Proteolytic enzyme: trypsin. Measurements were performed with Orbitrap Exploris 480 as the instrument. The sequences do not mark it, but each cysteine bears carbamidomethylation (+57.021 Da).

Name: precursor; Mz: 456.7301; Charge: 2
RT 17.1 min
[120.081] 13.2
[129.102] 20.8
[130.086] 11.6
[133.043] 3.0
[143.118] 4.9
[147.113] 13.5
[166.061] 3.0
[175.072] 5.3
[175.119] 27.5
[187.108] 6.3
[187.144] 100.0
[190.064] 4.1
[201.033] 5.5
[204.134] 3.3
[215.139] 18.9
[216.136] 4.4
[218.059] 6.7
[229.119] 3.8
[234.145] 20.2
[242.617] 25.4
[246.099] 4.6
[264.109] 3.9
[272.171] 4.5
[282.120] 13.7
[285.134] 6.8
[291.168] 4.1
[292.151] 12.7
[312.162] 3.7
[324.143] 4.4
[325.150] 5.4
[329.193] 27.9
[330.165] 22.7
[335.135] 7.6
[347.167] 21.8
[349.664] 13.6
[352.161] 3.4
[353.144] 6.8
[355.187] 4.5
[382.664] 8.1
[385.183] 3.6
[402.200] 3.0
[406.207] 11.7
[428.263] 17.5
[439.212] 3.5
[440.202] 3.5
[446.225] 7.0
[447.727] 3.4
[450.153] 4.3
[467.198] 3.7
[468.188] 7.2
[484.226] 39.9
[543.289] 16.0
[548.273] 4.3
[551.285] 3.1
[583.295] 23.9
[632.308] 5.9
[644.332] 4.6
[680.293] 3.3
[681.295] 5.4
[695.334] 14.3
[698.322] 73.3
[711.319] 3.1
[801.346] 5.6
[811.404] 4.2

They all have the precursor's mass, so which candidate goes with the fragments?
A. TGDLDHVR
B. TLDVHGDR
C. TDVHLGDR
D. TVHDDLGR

B, peptide TLDVHGDR. Tally of matched b and y ions: 3 for A, 13 for B, 5 for C and 3 for D.

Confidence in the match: confident, 99%
Ion assignments: a2 187.144, y6 698.322, y4 484.226, y1 175.119, y4++ 242.617, y5 583.295, b3 330.165, y3 347.167, b2 215.139, y6++ 349.664, y5++ 292.151, y7++ 406.207, y6-NH3 681.295, y7 811.404, LD internal 229.119, b6++ 312.162, y4-NH3 467.198, precursor-H2O++ 447.727, DVH internal 352.161